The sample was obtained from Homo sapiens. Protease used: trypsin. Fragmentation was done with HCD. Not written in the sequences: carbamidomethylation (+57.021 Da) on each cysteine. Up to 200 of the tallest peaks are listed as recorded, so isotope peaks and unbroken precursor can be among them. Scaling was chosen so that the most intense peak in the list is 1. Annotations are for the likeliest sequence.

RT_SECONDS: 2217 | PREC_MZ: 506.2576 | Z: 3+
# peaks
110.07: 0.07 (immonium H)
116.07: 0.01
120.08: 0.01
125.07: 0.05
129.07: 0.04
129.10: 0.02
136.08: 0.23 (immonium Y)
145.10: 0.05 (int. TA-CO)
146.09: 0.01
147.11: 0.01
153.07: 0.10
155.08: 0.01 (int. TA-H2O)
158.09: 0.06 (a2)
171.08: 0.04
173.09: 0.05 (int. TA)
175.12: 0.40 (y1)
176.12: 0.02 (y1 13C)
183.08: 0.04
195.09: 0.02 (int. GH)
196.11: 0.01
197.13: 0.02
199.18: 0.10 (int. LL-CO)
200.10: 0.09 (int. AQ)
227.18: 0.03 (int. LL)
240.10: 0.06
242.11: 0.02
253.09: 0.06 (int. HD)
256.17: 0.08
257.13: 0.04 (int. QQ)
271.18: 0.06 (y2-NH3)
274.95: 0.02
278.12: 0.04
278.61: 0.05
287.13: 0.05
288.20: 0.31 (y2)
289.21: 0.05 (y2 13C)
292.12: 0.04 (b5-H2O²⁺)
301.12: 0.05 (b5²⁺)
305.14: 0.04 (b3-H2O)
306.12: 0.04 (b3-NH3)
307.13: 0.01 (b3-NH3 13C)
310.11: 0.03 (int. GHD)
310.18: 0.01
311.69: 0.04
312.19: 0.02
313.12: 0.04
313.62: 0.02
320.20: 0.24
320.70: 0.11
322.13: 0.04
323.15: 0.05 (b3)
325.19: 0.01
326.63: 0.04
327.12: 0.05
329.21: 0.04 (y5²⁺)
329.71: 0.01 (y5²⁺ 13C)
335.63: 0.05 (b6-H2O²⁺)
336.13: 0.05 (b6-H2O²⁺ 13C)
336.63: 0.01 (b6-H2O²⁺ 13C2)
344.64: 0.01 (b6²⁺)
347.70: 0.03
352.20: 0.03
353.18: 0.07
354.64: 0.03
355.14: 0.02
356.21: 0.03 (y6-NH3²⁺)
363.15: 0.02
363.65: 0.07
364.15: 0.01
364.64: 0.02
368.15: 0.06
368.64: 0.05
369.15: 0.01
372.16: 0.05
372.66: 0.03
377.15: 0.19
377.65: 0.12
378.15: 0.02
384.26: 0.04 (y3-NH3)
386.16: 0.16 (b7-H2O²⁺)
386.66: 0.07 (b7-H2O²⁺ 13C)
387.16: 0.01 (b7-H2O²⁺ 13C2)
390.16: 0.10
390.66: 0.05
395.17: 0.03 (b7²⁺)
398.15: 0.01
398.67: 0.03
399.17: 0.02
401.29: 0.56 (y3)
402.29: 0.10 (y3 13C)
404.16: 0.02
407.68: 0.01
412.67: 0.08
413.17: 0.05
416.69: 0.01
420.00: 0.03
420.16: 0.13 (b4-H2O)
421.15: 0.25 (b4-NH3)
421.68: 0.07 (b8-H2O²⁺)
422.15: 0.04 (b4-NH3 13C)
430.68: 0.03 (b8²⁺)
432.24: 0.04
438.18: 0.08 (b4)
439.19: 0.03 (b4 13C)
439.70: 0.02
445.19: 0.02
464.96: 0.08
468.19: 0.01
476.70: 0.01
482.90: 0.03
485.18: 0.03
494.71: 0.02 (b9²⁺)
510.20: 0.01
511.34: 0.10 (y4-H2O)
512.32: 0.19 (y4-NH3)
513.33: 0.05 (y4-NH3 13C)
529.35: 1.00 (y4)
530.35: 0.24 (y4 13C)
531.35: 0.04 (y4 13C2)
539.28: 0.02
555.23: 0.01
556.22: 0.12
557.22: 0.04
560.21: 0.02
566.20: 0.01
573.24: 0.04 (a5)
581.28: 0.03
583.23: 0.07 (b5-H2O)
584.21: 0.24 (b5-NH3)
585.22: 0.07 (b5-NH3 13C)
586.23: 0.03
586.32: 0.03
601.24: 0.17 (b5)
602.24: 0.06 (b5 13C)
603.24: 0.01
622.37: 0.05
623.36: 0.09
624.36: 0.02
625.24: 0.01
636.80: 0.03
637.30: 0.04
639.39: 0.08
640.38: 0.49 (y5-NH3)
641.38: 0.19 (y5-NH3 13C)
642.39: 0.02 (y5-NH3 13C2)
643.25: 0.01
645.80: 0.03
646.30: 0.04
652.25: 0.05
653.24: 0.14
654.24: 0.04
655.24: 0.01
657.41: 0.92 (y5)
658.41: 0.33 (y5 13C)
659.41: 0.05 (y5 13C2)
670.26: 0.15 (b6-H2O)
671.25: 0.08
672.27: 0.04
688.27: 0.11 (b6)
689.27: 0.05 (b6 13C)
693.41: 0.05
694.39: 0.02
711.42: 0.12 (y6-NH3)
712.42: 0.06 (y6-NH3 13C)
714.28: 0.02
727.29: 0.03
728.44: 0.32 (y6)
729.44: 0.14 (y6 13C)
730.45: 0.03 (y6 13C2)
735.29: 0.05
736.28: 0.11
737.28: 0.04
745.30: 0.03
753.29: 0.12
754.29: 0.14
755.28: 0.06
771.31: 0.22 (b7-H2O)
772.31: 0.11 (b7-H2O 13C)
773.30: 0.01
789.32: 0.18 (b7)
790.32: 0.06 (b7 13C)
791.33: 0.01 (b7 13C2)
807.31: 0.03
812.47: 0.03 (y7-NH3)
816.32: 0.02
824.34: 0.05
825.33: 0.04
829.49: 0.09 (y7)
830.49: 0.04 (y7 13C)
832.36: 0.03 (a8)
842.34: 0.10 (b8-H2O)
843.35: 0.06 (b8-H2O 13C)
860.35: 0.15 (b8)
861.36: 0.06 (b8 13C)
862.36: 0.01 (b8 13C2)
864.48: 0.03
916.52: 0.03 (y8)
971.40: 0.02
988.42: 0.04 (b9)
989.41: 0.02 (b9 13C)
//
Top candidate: QGHDYSTAQQLLR - 0.99
PTMs: none | Molecular formula: C64H101N21O22 | Monoisotopic mass: 1515.7430 Da | Explained intensity: 69% | Backbone bonds with an ion: 10 of 12 | Neutral mass: 1515.751 Da